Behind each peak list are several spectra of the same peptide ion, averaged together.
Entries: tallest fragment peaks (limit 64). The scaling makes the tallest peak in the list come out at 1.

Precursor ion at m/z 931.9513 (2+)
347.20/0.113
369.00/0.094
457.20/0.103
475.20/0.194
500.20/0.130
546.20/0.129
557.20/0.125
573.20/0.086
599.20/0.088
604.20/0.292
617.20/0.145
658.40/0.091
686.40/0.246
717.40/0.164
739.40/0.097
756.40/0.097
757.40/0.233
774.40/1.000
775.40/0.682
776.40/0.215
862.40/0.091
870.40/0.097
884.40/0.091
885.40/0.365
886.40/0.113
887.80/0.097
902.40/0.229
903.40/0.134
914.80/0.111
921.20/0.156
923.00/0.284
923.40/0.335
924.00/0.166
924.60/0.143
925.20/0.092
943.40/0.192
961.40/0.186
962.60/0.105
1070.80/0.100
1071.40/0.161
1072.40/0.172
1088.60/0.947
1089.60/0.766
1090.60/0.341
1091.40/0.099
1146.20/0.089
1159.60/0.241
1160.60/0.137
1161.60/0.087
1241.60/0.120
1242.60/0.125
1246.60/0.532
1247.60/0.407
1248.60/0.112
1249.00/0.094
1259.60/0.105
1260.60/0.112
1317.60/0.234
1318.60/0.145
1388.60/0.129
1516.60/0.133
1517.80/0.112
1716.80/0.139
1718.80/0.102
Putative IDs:
#1 MVSDIASAWQGLEQAEK	99%
PTMs: none
Molecular formula: C80H127N21O28S
Monoisotopic mass: 1861.8880 Da
Share of listed intensity explained: 62%
Cleavages seen: 11 of 16
Marked peaks: 347.20 y3; 457.20 y4-H2O; 475.20 y4; 546.20 b5; 599.20 b6-H2O; 604.20 y5; 617.20 b6; 686.40 b7-H2O; 717.40 y6; 756.40 y7-H2O; 757.40 b8-H2O or y7-NH3; 774.40 y7; 884.40 y8-H2O; 885.40 y8-NH3; 886.40 y8-NH3 iso1; 902.40 y8; 903.40 y8 iso1; 923.40 precursor-H2O++; 943.40 b9-H2O; 961.40 b9; 962.60 b9 iso1; 1072.40 b10-NH3; 1088.60 y9; 1159.60 y10; 1160.60 y10 iso1; 1241.60 b12-H2O; 1242.60 b12-NH3; 1246.60 y11; 1247.60 y11 iso1; 1259.60 b12; 1317.60 y12; 1318.60 y12 iso1; 1388.60 b13; 1516.60 b14; 1716.80 b16

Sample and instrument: Species sampled: Danio rerio. Fragmentation was done with CID. The fragment scans are low resolution (about ±0.5 m/z).